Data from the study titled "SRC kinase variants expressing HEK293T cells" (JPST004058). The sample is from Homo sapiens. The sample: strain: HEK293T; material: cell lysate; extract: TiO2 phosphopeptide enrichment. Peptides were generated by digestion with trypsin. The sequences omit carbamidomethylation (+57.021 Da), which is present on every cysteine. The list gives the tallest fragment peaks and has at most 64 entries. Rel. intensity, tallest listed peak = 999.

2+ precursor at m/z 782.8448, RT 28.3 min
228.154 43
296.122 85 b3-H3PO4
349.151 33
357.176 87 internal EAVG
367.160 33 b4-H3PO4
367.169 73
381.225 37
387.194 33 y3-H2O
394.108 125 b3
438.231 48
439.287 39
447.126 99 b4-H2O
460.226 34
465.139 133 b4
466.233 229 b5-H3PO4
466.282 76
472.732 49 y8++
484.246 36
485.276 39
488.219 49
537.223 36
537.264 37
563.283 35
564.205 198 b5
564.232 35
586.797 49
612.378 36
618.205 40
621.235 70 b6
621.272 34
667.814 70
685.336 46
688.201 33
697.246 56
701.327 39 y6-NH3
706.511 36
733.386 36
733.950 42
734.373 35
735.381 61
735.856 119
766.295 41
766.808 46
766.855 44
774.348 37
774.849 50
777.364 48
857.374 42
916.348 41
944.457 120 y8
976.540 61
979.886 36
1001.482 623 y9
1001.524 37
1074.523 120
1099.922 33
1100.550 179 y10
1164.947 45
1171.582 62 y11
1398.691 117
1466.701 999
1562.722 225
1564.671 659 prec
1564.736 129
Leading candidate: S[Phospho]PEAVGPELEAEEK
How sure: 0.90
Competing matches: none found
PTMs: phosphorylation on S1 | Formula: C63H102N15O29P | Calculated monoisotopic mass: 1563.6705 Da | Backbone bonds with an ion: 4 of 13 | Protein match: PWWP domain-containing protein 2A (PWWP2A, Q96N64) | Order not fixed by the main ion series: S1-E3, P7-K14